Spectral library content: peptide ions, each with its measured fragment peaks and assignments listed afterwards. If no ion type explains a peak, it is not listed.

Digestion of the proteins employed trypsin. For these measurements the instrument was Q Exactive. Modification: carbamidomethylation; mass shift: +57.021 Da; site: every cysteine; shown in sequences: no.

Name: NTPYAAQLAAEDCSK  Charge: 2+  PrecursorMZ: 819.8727
188.102: 0.31 (a2);
216.097: 0.10 (b2);
233.128: 1.00 (int PY-CO);
234.143: 0.14 (y2);
261.123: 0.66 (int PY);
332.159: 0.83 (int PYA);
394.173: 0.32 (y3);
403.196: 0.14 (int PYAA);
509.200: 0.34 (y4);
638.247: 0.35 (y5);
709.280: 0.65 (y6);
712.327: 0.14 (y13^2);
712.827: 0.14 (y13^2 13C);
780.314: 0.77 (y7);
893.400: 0.52 (y8);
1004.434: 0.19 (y9-NH3);
1021.460: 0.35 (y9);
1092.494: 0.55 (y10);
1163.527: 0.64 (y11);
1326.599: 0.13 (y12);
1423.647: 0.69 (y13)
P(correct): 0.99